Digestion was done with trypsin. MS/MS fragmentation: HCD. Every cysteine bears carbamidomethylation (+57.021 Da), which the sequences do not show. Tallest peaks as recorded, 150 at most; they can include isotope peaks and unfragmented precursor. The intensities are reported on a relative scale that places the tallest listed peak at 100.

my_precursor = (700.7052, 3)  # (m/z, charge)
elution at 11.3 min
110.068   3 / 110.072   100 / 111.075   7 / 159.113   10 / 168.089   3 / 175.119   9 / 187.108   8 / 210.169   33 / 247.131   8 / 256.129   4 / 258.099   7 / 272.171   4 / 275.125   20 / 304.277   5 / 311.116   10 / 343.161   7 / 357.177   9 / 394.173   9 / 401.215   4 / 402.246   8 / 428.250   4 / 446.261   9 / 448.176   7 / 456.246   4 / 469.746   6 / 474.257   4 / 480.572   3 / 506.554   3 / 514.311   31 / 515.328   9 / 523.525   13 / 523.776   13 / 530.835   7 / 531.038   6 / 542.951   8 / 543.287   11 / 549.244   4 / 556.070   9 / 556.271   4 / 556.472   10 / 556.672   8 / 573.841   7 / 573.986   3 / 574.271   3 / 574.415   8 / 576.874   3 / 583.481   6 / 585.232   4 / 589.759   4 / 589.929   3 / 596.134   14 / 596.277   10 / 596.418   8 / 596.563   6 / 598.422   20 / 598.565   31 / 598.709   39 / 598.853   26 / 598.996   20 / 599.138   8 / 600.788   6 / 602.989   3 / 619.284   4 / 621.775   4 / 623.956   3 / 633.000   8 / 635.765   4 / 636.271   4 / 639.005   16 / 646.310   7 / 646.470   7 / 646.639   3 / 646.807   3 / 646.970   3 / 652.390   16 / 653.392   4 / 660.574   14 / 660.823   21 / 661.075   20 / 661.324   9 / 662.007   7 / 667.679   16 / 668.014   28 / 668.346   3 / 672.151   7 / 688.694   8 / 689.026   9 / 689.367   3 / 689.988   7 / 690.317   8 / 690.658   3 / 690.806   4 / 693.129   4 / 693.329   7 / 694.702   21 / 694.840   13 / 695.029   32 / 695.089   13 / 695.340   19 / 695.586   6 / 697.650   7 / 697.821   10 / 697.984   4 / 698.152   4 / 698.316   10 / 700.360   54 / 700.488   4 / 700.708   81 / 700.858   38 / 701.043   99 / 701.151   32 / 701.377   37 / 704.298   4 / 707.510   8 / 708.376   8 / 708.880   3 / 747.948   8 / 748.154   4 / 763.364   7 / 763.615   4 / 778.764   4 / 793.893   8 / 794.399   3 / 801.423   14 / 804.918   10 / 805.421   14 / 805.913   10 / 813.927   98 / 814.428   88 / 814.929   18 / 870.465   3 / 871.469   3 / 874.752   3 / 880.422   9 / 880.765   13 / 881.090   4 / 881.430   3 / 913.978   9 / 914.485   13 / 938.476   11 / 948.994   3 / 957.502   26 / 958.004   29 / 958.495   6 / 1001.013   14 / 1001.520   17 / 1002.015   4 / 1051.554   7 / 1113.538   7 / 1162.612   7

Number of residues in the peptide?
The peptide has 19 residues.

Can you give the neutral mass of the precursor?
The expression (m/z − 1.00728) × 3 evaluates to 2099.094 Da.

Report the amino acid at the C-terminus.
Arginine [R].

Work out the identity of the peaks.
175.119 y1, 514.311 y4, 801.423 y7, 401.215 y7²⁺, 938.476 y8, 469.746 y8²⁺, 1051.554 y9, 708.376 y12²⁺, 813.927 y14²⁺, 870.465 y15²⁺, 913.978 y16²⁺, 957.502 y17²⁺, 1001.013 y18²⁺, 667.679 y18³⁺, 187.108 b2, 474.257 b5, 1162.612 b11, 793.893 b15²⁺, 804.918 y14-H2O²⁺, 805.421 y14-NH3²⁺, 948.994 y17-NH3²⁺, 256.129 b3-H2O, 343.161 b4-H2O, 456.246 b5-H2O, 159.113 a2, 446.261 a5, 694.702 precursor-H2O³⁺, 695.029 precursor-NH3³⁺, 700.708 precursor³⁺, 110.072 immonium H, 111.075 immonium H 13C, 668.014 y18³⁺ 13C, 668.346 y18³⁺ 13C2, 701.043 precursor³⁺ 13C, 701.377 precursor³⁺ 13C2, 708.880 y12²⁺ 13C, 794.399 b15²⁺ 13C, 814.428 y14²⁺ 13C, 814.929 y14²⁺ 13C2, 914.485 y16²⁺ 13C, 958.004 y17²⁺ 13C, 1001.520 y18²⁺ 13C, 1002.015 y18²⁺ 13C2

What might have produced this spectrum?
VSSSLPNHQVIHTADKPNR [secure]